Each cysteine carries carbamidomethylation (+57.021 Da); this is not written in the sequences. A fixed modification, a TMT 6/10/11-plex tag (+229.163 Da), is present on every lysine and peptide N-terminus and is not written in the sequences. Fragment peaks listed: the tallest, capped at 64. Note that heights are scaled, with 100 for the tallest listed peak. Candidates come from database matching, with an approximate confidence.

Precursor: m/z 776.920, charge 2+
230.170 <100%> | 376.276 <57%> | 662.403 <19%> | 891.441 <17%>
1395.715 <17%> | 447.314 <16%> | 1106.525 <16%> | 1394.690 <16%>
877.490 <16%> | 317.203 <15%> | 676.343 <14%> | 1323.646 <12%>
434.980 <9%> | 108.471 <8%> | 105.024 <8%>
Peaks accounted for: 230.170 (tag ion) | 317.203 (b1) | 376.276 (y1) | 447.314 (y2) | 662.403 (y4) | 676.343 (b5) | 877.490 (y6) | 891.441 (b7) | 1106.525 (b9)
ID: SGTSNSQSQAK (confident, 99%)
Modifications: only the fixed ones
Theoretical neutral mass: 1551.8258 Da
Cleavages seen: 5 of 10
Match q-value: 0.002
From protein: Serine/threonine-protein kinase PLK4 (PLK4, O00444)
Position in protein: 382-392
Residues whose order the peaks leave open: G2-N5, S6-Q7, S8-Q9

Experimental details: Biological source: Homo sapiens. Sample conditions: material: lysate mix of HEK293, K-562, HepG2 cells and placenta; method: kinobeads pull-down, TMT labelled. The proteins were cleaved with trypsin.